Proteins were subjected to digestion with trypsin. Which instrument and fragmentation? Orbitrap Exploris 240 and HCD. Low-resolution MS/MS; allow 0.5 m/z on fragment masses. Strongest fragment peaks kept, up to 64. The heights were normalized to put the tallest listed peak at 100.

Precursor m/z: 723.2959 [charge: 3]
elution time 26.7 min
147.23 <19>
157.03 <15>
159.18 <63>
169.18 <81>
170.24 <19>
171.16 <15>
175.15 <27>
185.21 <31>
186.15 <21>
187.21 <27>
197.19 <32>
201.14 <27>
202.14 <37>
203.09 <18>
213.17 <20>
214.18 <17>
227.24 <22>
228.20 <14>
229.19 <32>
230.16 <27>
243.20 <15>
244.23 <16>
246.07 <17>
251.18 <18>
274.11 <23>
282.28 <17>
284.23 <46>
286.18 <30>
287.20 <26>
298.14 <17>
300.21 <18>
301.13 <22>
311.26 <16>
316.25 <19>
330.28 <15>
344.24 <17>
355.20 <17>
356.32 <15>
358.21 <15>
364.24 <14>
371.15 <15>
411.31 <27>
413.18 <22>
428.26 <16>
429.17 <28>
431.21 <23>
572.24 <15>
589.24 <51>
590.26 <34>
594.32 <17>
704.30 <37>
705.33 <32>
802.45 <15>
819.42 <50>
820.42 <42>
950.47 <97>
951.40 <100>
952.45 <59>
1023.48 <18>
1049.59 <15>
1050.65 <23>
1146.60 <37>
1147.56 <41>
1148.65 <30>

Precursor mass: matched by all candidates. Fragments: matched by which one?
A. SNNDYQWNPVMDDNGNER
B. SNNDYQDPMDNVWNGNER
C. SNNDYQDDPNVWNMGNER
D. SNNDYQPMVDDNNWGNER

Select A (SNNDYQWNPVMDDNGNER).

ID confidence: 99%
Ions assigned: {"175.15": "y(1)", "589.24": "y(5)", "704.30": "y(6)", "819.42": "y(7)", "950.47": "y(8)", "1049.59": "y(9)", "1146.60": "y(10)", "202.14": "b(2)", "316.25": "b(3)", "431.21": "b(4)", "594.32": "b(5)", "298.14": "b(3)-H2O", "413.18": "b(4)-H2O", "159.18": "imm. W"}